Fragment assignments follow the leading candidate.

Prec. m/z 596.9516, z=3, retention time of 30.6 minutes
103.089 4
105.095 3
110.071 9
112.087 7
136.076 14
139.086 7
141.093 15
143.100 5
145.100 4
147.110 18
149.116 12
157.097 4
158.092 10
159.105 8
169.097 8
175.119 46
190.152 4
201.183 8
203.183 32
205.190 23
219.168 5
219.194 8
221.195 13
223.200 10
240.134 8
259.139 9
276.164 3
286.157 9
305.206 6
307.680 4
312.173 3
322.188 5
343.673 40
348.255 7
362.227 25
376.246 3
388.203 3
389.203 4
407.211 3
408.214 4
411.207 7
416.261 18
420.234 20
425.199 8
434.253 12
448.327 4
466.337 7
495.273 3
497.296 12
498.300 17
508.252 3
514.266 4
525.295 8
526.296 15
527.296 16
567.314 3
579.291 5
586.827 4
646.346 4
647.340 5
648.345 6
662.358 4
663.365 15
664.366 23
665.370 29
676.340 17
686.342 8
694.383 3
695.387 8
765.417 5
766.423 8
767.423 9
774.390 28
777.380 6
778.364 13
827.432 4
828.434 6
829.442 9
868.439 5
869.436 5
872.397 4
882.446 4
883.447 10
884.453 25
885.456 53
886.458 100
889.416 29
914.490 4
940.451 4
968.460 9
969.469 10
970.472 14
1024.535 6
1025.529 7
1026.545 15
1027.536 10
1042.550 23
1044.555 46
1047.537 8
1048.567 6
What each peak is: 175.119 (y1), 343.673 (b3 2+), 676.340 (y6), 136.076 (imm Y), 434.253 (b1), 158.092 (y1-NH3), 110.071 (imm H), 286.157 (b2 2+), 686.342 (b3), 425.199 (b4 2+), 112.087 (imm R-NH3), 777.380 (y7), 322.188 (y2), 579.291 (y5), 940.451 (y8), 389.203 (y7 2+), 508.252 (y4)
Top hit: [+304.2054]-EHDYYTPAGEFR (99%)
Elemental formula: C74[13C]7H113N20[15N]O25 | Theoretical neutral mass: 1787.8422 Da | Share of listed intensity explained: 17% | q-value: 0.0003 | Protein match: Dolichyl-diphosphooligosaccharide--protein glycosyltransferase subunit STT3A (C7M84_023176, A0A3R7QMB5) | Position in protein: 620-631 | Species: Penaeus vannamei | Neutral mass: 1787.833 Da

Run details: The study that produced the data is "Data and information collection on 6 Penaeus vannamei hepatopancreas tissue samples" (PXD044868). The sample was obtained from Penaeus vannamei. The sample: material: hepatopancreas; treatment: white spot syndrome virus infection; time: 12 h post infection. For digestion, trypsin was used. MS/MS acquired on Q Exactive HF.